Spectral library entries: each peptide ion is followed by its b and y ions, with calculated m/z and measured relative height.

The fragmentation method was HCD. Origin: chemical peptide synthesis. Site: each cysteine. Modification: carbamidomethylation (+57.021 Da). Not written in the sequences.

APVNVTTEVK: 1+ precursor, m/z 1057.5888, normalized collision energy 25
382.208	15	b4
476.271	23	y4
481.277	50	b5
577.319	60	y5
582.325	18	b6
676.388	18	y6
683.372	20	b7
790.430	40	y7
812.415	100	b8
889.499	7	y8
911.483	86	b9
986.552	9	y9

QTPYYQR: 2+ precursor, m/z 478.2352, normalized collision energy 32
175.119	7	y1
230.114	7	b2
303.178	7	y2
363.682	39	y5²⁺
466.241	26	y3
629.304	26	y4
726.357	100	y5
827.405	2	y6

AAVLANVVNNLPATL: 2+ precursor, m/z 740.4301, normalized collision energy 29
132.102	4	y1
143.081	3	b2
233.150	49	y2
242.150	35	b3
304.187	3	y3
355.234	15	b4
401.239	100	y4
426.271	11	b5
514.324	7	y5
540.314	19	b6
639.382	25	b7
738.451	8	b8
742.409	2	y7
841.478	2	y8
852.494	4	b9
966.537	19	b10
1079.621	36	b11